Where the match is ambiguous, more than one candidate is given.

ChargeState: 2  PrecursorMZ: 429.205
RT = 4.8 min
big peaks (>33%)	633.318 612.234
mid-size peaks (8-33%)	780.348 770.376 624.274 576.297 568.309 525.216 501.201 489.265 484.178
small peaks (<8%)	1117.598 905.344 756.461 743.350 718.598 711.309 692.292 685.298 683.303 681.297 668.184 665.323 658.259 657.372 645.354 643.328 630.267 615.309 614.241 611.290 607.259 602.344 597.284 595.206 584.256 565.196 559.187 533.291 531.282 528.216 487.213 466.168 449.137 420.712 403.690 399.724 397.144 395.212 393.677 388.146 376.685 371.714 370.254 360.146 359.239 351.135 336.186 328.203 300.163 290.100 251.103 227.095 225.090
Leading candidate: SHGSDQVK
How sure: 99%
Calculated mass: 856.4039 Da
Observed mass: 856.395 Da
Peptide ends: one end was not made by the enzyme
Peak labels: 376.685 -> y7-H2O 2+, 388.146 -> internal-GSDQ, 397.144 -> internal-HGSD, 466.168 -> b5-H2O, 484.178 -> b5, 489.265 -> y4, 576.297 -> y5, 595.206 -> b6-NH3, 612.234 -> b6, 615.309 -> y6-H2O, 633.318 -> y6, 711.309 -> b7, 770.376 -> y7

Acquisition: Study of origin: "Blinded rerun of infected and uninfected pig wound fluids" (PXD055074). Source organism: Sus scrofa domesticus. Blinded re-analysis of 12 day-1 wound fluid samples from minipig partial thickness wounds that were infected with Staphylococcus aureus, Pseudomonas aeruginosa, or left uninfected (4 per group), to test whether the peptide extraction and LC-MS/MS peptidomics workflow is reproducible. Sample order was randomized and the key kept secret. Experimental condition: material: wound fluid from dressing; time: 24 hours post infection (day 1); extract: endogenous peptides (30 kDa filtrate). Cleaved with trypsin. The mass spectrometer used for acquisition was timsTOF HT.